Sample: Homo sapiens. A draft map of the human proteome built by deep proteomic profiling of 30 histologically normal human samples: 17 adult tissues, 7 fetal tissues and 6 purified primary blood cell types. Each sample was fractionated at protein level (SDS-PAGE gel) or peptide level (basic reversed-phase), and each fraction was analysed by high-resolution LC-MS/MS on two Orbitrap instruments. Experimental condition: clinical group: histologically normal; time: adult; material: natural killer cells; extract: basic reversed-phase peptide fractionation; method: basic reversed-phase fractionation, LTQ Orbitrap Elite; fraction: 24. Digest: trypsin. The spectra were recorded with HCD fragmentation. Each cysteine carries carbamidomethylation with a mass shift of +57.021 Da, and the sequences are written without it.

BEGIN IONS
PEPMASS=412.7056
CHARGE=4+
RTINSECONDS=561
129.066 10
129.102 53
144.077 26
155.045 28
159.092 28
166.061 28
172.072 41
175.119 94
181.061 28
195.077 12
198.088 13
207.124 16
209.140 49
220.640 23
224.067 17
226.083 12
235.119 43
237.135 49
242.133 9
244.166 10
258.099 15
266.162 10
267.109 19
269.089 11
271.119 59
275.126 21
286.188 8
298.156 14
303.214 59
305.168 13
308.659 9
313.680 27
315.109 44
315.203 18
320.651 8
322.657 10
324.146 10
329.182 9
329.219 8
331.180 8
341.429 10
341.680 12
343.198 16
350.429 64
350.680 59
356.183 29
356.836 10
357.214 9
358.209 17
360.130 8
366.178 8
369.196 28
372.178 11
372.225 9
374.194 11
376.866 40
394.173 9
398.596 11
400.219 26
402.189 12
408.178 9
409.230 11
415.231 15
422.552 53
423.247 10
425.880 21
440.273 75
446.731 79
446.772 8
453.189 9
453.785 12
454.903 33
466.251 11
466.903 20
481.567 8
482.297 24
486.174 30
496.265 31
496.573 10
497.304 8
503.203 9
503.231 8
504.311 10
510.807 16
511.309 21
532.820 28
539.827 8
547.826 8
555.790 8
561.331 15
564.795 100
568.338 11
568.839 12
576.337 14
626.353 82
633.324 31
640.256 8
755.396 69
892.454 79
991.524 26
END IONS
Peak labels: 175.119 y1 +R, 303.214 y2 +K, 440.273 y3 +H, 220.640 y3^2, 626.353 y4 +W, 313.680 y4^2, 755.396 y5 +E, 892.454 y6 +H, 446.731 y6^2, 298.156 y6^3, 991.524 y7 +V, 496.265 y7^2, 331.180 y7^3, 564.795 y8^2 +H, 376.866 y8^3, 633.324 y9^2 +H, 422.552 y9^3, 454.903 y10^3 +P, 341.429 y10^4, 172.072 b1 +[+43.0058]-Q, 286.188 y2-17, 423.247 y3-17, 305.168 y4-17^2, 369.196 y5-18^2, 555.790 y8-18^2, 269.089 b2-17, 503.203 b4-17, 640.256 b5-17, 144.077 a1, 207.124 int. PH-28, 209.140 int. HV-28, 235.119 int. PH, 237.135 int. HV, 266.162 int. HK, 267.109 int. HE, 275.126 int. HH, 324.146 int. WH, 366.178 int. VHE, 372.178 int. PHH, 374.194 int. HHV, 453.189 int. HEW, 159.092 immonium W, 341.680 y10^4 iso1
Candidate: [+43.0058]-QNPHHVHEWHKR
Probability correct: 99%
Modifications: carbamylation on the N-terminus | Formula: C72H102N28O18 | Monoisotopic mass: 1646.7927 Da | Error: +0.4 ppm | Intensity explained: 58% | Protein: Pre-mRNA-splicing factor SYF1 (XAB2, Q9HCS7) | Protein's organism: Homo sapiens | Measured neutral mass: 1646.793 Da | Residues whose order the peaks leave open: none